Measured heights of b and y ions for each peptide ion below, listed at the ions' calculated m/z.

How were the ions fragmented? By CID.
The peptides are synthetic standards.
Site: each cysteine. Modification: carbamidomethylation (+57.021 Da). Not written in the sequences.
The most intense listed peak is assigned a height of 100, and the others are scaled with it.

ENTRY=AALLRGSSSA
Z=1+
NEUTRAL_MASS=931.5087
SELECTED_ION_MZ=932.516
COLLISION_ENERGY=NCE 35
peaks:
369.250 (rel. int. 4.0) b4
408.173 (rel. int. 1.0) y5
525.351 (rel. int. 36.0) b5
564.274 (rel. int. 4.0) y6
582.372 (rel. int. 4.0) b6
669.404 (rel. int. 5.0) b7
677.358 (rel. int. 5.0) y7
756.436 (rel. int. 7.0) b8
790.442 (rel. int. 8.0) y8
843.468 (rel. int. 23.0) b9
861.479 (rel. int. 100.0) y9

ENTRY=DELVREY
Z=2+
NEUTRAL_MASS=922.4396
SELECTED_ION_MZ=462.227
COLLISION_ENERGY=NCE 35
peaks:
182.081 (rel. int. 100.0) y1
245.077 (rel. int. 62.0) b2
283.650 (rel. int. 3.0) y4^2
311.124 (rel. int. 17.0) y2
340.192 (rel. int. 13.0) y5^2
358.161 (rel. int. 49.0) b3
371.690 (rel. int. 7.0) b6^2
404.714 (rel. int. 2.0) y6^2
467.225 (rel. int. 18.0) y3
566.293 (rel. int. 59.0) y4
613.330 (rel. int. 10.0) b5
679.377 (rel. int. 68.0) y5
742.373 (rel. int. 26.0) b6

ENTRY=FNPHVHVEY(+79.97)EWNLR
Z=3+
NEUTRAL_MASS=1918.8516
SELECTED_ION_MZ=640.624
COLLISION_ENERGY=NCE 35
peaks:
262.119 (rel. int. 7.0) b2
288.203 (rel. int. 1.0) y2
298.153 (rel. int. 1.0) b5^2
402.246 (rel. int. 2.0) y3
416.217 (rel. int. 2.0) b7^2
480.738 (rel. int. 2.0) b8^2
496.230 (rel. int. 2.0) b4
545.224 (rel. int. 2.0) y7^2
588.325 (rel. int. 5.0) y4
595.299 (rel. int. 8.0) b5
602.253 (rel. int. 4.0) b9^2
663.287 (rel. int. 2.0) y9^2
666.774 (rel. int. 3.0) b10^2
712.822 (rel. int. 4.0) y10^2
717.368 (rel. int. 2.0) y5
732.358 (rel. int. 2.0) b6
759.814 (rel. int. 2.0) b11^2
781.351 (rel. int. 7.0) y11^2
816.835 (rel. int. 2.0) b12^2
829.877 (rel. int. 100.0) y12^2
831.426 (rel. int. 8.0) b7
873.377 (rel. int. 1.0) b13^2
886.899 (rel. int. 3.0) y13^2
960.469 (rel. int. 3.0) b8
1089.440 (rel. int. 1.0) y7

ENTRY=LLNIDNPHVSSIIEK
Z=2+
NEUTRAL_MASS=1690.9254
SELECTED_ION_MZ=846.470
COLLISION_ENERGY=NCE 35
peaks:
276.155 (rel. int. 4.0) y2
341.218 (rel. int. 14.0) b3
389.239 (rel. int. 9.0) y3
454.302 (rel. int. 5.0) b4
456.761 (rel. int. 8.0) y8^2
502.324 (rel. int. 4.0) y4
505.287 (rel. int. 3.0) y9^2
508.780 (rel. int. 1.0) b9^2
552.296 (rel. int. 3.0) b10^2
562.309 (rel. int. 3.0) y10^2
569.329 (rel. int. 13.0) b5
589.356 (rel. int. 8.0) y5
595.812 (rel. int. 1.0) b11^2
619.822 (rel. int. 4.0) y11^2
652.354 (rel. int. 2.0) b12^2
676.388 (rel. int. 63.0) y6
683.372 (rel. int. 12.0) b6
708.896 (rel. int. 2.0) b13^2
733.386 (rel. int. 85.0) y13^2
773.417 (rel. int. 5.0) b14^2
775.456 (rel. int. 17.0) y7
780.425 (rel. int. 3.0) b7
789.928 (rel. int. 18.0) y14^2
912.515 (rel. int. 15.0) y8
917.484 (rel. int. 12.0) b8
1009.568 (rel. int. 100.0) y9
1016.552 (rel. int. 34.0) b9
1103.584 (rel. int. 8.0) b10
1123.611 (rel. int. 46.0) y10
1190.616 (rel. int. 5.0) b11
1238.638 (rel. int. 54.0) y11
1303.700 (rel. int. 11.0) b12
1351.722 (rel. int. 11.0) y12
1416.785 (rel. int. 15.0) b13
1465.765 (rel. int. 7.0) y13
1545.827 (rel. int. 9.0) b14

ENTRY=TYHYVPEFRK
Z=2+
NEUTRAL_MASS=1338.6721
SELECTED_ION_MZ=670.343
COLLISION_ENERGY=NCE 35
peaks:
303.214 (rel. int. 1.0) y2
402.177 (rel. int. 38.0) b3
450.282 (rel. int. 35.0) y3
469.758 (rel. int. 2.0) y7^2
519.240 (rel. int. 1.0) b8^2
538.288 (rel. int. 100.0) y8^2
565.241 (rel. int. 37.0) b4
579.325 (rel. int. 4.0) y4
597.291 (rel. int. 14.0) b9^2
619.819 (rel. int. 9.0) y9^2
664.309 (rel. int. 40.0) b5
676.378 (rel. int. 78.0) y5
775.446 (rel. int. 50.0) y6
890.404 (rel. int. 13.0) b7
938.509 (rel. int. 61.0) y7
1037.473 (rel. int. 1.0) b8
1075.568 (rel. int. 6.0) y8
1193.574 (rel. int. 3.0) b9

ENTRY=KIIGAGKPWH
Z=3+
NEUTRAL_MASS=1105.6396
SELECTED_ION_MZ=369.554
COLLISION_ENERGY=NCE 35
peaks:
156.077 (rel. int. 34.0) y1
171.582 (rel. int. 1.0) y2^2
220.108 (rel. int. 15.0) y3^2
242.186 (rel. int. 4.0) b2
284.156 (rel. int. 10.0) y4^2
312.666 (rel. int. 4.0) y5^2
334.726 (rel. int. 2.0) b7^2
342.156 (rel. int. 4.0) y2
348.185 (rel. int. 36.0) y6^2
355.270 (rel. int. 9.0) b3
376.696 (rel. int. 30.0) y7^2
412.292 (rel. int. 4.0) b4
433.238 (rel. int. 100.0) y8^2
439.209 (rel. int. 76.0) y3
476.292 (rel. int. 4.0) b9^2
483.329 (rel. int. 6.0) b5
489.780 (rel. int. 96.0) y9^2
540.350 (rel. int. 8.0) b6
624.325 (rel. int. 7.0) y5
668.445 (rel. int. 2.0) b7
695.362 (rel. int. 2.0) y6
752.384 (rel. int. 23.0) y7

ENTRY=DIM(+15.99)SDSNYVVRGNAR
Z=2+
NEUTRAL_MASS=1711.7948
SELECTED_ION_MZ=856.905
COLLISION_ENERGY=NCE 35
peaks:
376.154 (rel. int. 2.0) b3
417.220 (rel. int. 8.0) y4
467.764 (rel. int. 3.0) y8^2
524.786 (rel. int. 4.0) y9^2
568.302 (rel. int. 100.0) y10^2
573.322 (rel. int. 2.0) y5
625.815 (rel. int. 6.0) y11^2
665.245 (rel. int. 1.0) b6
669.331 (rel. int. 4.0) y12^2
672.390 (rel. int. 2.0) y6
734.330 (rel. int. 3.0) b13^2
742.849 (rel. int. 4.0) y13^2
769.849 (rel. int. 3.0) b14^2
771.458 (rel. int. 2.0) y7
779.288 (rel. int. 2.0) b7
799.391 (rel. int. 80.0) y14^2
934.522 (rel. int. 2.0) y8
942.351 (rel. int. 2.0) b8
1041.419 (rel. int. 1.0) b9
1135.597 (rel. int. 2.0) y10
1140.488 (rel. int. 1.0) b10
1296.589 (rel. int. 3.0) b11
1538.690 (rel. int. 3.0) b14

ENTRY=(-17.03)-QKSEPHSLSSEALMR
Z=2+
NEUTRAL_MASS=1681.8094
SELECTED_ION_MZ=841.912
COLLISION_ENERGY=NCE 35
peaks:
240.134 (rel. int. 2.0) b2
306.159 (rel. int. 5.0) y2
327.166 (rel. int. 3.0) b3
397.197 (rel. int. 2.0) y7^2
419.243 (rel. int. 6.0) y3
445.722 (rel. int. 2.0) b8^2
456.209 (rel. int. 15.0) b4
489.238 (rel. int. 2.0) b9^2
490.281 (rel. int. 21.0) y4
497.255 (rel. int. 2.0) y9^2
553.262 (rel. int. 5.0) b5
565.785 (rel. int. 15.0) y10^2
597.275 (rel. int. 6.0) b11^2
614.311 (rel. int. 26.0) y11^2
619.323 (rel. int. 7.0) y5
632.794 (rel. int. 4.0) b12^2
678.832 (rel. int. 9.0) y12^2
689.336 (rel. int. 2.0) b13^2
690.321 (rel. int. 31.0) b6
706.355 (rel. int. 23.0) y6
722.348 (rel. int. 15.0) y13^2
754.856 (rel. int. 4.0) b14^2
777.353 (rel. int. 48.0) b7
786.396 (rel. int. 6.0) y14^2
793.387 (rel. int. 68.0) y7
890.437 (rel. int. 26.0) b8
906.471 (rel. int. 40.0) y8
977.469 (rel. int. 10.0) b9
993.503 (rel. int. 83.0) y9
1064.501 (rel. int. 3.0) b10
1130.562 (rel. int. 14.0) y10
1193.543 (rel. int. 11.0) b11
1227.615 (rel. int. 100.0) y11
1264.580 (rel. int. 4.0) b12
1356.658 (rel. int. 1.0) y12
1377.664 (rel. int. 6.0) b13
1443.690 (rel. int. 3.0) y13
1508.705 (rel. int. 7.0) b14

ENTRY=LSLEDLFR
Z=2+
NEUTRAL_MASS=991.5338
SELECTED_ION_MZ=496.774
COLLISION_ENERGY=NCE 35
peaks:
175.119 (rel. int. 3.0) y1
201.123 (rel. int. 25.0) b2
314.207 (rel. int. 2.0) b3
322.187 (rel. int. 19.0) y2
396.716 (rel. int. 48.0) y6^2
435.271 (rel. int. 12.0) y3
440.232 (rel. int. 5.0) y7^2
443.250 (rel. int. 15.0) b4
550.298 (rel. int. 42.0) y4
558.277 (rel. int. 8.0) b5
671.361 (rel. int. 5.0) b6
679.341 (rel. int. 63.0) y5
792.425 (rel. int. 100.0) y6
818.429 (rel. int. 2.0) b7
879.457 (rel. int. 27.0) y7

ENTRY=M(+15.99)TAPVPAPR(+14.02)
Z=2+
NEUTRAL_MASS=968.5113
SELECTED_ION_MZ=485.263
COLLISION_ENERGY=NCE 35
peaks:
189.135 (rel. int. 8.0) y1
249.090 (rel. int. 47.0) b2
286.187 (rel. int. 6.0) y2
320.127 (rel. int. 24.0) b3
325.703 (rel. int. 1.0) y6^2
357.224 (rel. int. 2.0) y3
361.221 (rel. int. 7.0) y7^2
411.745 (rel. int. 3.0) y8^2
417.180 (rel. int. 3.0) b4
454.277 (rel. int. 41.0) y4
516.249 (rel. int. 11.0) b5
553.346 (rel. int. 2.0) y5
613.301 (rel. int. 2.0) b6
650.398 (rel. int. 100.0) y6
684.339 (rel. int. 3.0) b7
721.436 (rel. int. 10.0) y7
781.391 (rel. int. 6.0) b8

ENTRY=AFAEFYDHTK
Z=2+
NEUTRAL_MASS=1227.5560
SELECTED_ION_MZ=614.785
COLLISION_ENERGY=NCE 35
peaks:
219.113 (rel. int. 22.2) b2
248.160 (rel. int. 7.4) y2
290.150 (rel. int. 18.5) b3
385.219 (rel. int. 11.1) y3
405.693 (rel. int. 7.4) y6^2
419.193 (rel. int. 14.8) b4
470.214 (rel. int. 7.4) y7^2
491.209 (rel. int. 7.4) b8^2
500.246 (rel. int. 25.9) y4
505.733 (rel. int. 96.3) y8^2
566.261 (rel. int. 7.4) b5
579.267 (rel. int. 33.3) y9^2
663.310 (rel. int. 59.3) y5
729.324 (rel. int. 7.4) b6
810.378 (rel. int. 100.0) y6
844.351 (rel. int. 7.4) b7
939.421 (rel. int. 55.6) y7
981.410 (rel. int. 14.8) b8
1010.458 (rel. int. 77.8) y8
1082.458 (rel. int. 7.4) b9

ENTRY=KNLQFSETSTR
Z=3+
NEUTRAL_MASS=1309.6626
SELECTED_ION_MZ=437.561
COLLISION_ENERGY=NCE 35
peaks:
175.119 (rel. int. 4.8) y1
232.627 (rel. int. 19.0) y4^2
242.648 (rel. int. 9.5) b4^2
276.167 (rel. int. 14.3) y2
297.148 (rel. int. 9.5) y5^2
316.182 (rel. int. 19.0) b5^2
340.664 (rel. int. 19.0) y6^2
356.229 (rel. int. 9.5) b3
359.698 (rel. int. 95.2) b6^2
363.199 (rel. int. 52.4) y3
414.198 (rel. int. 23.8) y7^2
424.219 (rel. int. 100.0) b7^2
464.246 (rel. int. 95.2) y4
474.743 (rel. int. 61.9) b8^2
478.228 (rel. int. 9.5) y8^2
484.288 (rel. int. 61.9) b4
518.259 (rel. int. 14.3) b9^2
534.770 (rel. int. 23.8) y9^2
593.289 (rel. int. 42.8) y5
631.356 (rel. int. 52.4) b5
680.321 (rel. int. 9.5) y6
718.388 (rel. int. 14.3) b6
847.431 (rel. int. 9.5) b7

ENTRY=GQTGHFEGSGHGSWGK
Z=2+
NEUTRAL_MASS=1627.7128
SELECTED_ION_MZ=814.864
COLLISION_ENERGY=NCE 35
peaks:
287.135 (rel. int. 2.3) b3
390.214 (rel. int. 18.6) y3
477.246 (rel. int. 11.6) y4
479.704 (rel. int. 2.3) b10^2
481.215 (rel. int. 39.5) b5
534.267 (rel. int. 41.9) y5
576.745 (rel. int. 4.7) b12^2
620.260 (rel. int. 20.9) b13^2
628.284 (rel. int. 55.8) b6
643.289 (rel. int. 39.5) y12^2
671.326 (rel. int. 58.2) y6
713.300 (rel. int. 32.6) b14^2
722.324 (rel. int. 86.0) y14^2
728.347 (rel. int. 37.2) y7
741.811 (rel. int. 48.8) b15^2
757.326 (rel. int. 74.4) b7
786.353 (rel. int. 11.6) y15^2
872.401 (rel. int. 100.0) y9
901.380 (rel. int. 14.0) b9
958.401 (rel. int. 14.0) b10
1001.444 (rel. int. 62.8) y10
1095.460 (rel. int. 27.9) b11
1148.512 (rel. int. 81.4) y11
1152.482 (rel. int. 20.9) b12
1239.514 (rel. int. 14.0) b13
1285.571 (rel. int. 11.6) y12
1342.592 (rel. int. 11.6) y13
1425.593 (rel. int. 14.0) b14
1443.640 (rel. int. 4.7) y14